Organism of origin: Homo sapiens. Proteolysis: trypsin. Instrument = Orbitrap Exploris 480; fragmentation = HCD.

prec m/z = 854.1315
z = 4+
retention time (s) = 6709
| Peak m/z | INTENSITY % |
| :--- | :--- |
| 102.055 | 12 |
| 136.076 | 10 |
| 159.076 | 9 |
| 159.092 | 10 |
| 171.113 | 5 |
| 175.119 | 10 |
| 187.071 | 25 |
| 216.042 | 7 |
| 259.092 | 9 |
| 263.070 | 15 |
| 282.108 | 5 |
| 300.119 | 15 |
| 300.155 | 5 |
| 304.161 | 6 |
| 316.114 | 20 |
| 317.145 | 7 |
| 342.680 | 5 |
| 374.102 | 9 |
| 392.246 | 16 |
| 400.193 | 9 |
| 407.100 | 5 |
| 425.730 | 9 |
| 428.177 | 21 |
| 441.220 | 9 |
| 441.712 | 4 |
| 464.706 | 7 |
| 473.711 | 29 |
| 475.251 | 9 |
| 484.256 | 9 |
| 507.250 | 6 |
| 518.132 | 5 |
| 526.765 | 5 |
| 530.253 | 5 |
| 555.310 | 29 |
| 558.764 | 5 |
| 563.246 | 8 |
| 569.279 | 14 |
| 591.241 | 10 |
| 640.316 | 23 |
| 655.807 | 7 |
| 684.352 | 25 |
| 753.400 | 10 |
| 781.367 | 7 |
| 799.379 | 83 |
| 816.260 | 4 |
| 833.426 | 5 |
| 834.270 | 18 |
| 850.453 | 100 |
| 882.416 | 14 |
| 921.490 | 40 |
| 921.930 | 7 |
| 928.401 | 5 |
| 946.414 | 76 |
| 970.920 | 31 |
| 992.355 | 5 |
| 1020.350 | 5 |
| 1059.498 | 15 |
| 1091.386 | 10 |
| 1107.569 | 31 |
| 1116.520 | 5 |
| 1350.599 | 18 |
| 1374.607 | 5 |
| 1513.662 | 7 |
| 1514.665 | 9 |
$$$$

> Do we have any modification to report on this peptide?
Yes. The peptide carries the following: a TMTpro tag on the N-terminus, oxidation on M5 and phosphorylation on Y16.

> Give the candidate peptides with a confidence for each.
1) (+304.21)-SYEDM(+15.99)IGEEVPSDQYY(+79.97)WAPLAQHER - fairly confident, 90%
2) (+304.21)-SYEDM(+15.99)IGEEVPSDQY(+79.97)YWAPLAQHER - doubtful, 5%
Same sequence; the site is what is uncertain.

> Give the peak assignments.
  175.119 y1
  304.161 y2
  441.220 y3
  569.279 y4
  640.316 y5
  753.400 y6
  850.453 y7
  425.730 y7 2+
  921.490 y8
  1107.569 y9
  1350.599 y10
  1513.662 y11
  970.920 y15 2+
  392.246 b1
  555.310 b2
  684.352 b3
  799.379 b4
  946.414 b5
  1059.498 b6
  1116.520 b7
  1374.607 b9
  833.426 y7-NH3
  781.367 b4-H2O
  882.416 b5-CH4SO
  928.401 b5-H2O
  159.076 int(GE-CO)
  171.113 int(IG)
  187.071 int(GE)
  259.092 int(EE)
  263.070 int(DM(+15.99))
  282.108 int(PSD-H2O)
  300.119 int(PSD)
  300.155 int(IGE)
  316.114 int(GEE)
  407.100 int(YY(+79.97))
  428.177 int(PSDQ)
  591.241 int(PSDQY)
  834.270 int(PSDQYY(+79.97))
  102.055 imm. E
  136.076 imm. Y
  159.092 imm. W
  216.042 imm. Y(ph)
  1514.665 y11 13C

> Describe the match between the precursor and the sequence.
m/z calculated: 854.1303. Resulting error: +1.4 ppm.

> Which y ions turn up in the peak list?
y1, y2, y3, y4, y5, y6, y7, y8, y9, y10, y11 and y15.

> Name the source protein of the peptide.
Catenin delta-1 (CTNND1, O60716), residues 320 to 344.

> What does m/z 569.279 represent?
m/z 569.279 represents y4, namely the last 4 residues (QHER), charge 1+.